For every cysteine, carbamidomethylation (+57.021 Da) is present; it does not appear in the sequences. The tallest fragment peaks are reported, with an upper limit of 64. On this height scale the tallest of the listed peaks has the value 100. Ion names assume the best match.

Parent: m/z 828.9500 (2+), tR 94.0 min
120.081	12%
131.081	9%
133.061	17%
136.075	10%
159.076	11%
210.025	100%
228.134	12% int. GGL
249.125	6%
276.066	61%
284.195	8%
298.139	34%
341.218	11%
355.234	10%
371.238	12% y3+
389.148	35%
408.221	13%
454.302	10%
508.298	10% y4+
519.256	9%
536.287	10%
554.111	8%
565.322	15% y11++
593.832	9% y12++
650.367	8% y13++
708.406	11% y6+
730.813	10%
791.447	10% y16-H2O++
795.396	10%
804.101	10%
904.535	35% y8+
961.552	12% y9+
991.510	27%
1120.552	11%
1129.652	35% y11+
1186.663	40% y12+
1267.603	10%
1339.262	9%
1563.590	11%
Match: GWGGLGPAGPVSIHPVR, probability 0.99
Mass error: -2.5 ppm
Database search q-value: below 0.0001
Protein's organism: Caenorhabditis elegans
Precursor neutral mass: 1655.885 Da

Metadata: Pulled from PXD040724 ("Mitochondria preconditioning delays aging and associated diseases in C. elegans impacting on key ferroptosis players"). This sample is of Caenorhabditis elegans origin. Sample details: material: whole worms; extract: tryptic digest of worm lysate. Protease used: trypsin. Which instrument? Q Exactive.